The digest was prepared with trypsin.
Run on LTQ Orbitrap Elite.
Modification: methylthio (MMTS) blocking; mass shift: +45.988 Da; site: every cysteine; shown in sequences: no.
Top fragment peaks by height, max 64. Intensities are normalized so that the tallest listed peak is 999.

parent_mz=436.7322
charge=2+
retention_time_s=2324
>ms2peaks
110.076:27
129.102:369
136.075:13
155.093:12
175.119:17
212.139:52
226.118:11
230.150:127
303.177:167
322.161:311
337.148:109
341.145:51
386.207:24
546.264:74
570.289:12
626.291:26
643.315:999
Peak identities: y1 +R 175.119, y2 +Q 303.177, y5 +GAD 546.264, y6 +P 643.315, y6²⁺ 322.161, y7²⁺ +K 386.207, b2 +TK 230.150, b6 570.289, y6-NH3 626.291, b2-H2O 212.139, PGA internal 226.118, PGAD internal 341.145
First choice: TKPGADQR
Match confidence: secure
Modifications: none
Mass error: -1.5 ppm
Cleavages seen: 5 of 7
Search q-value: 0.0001
Observed mass: 871.450 Da
Peptide ends: one end was not made by the enzyme
Order not fixed by the main ion series: G4-D6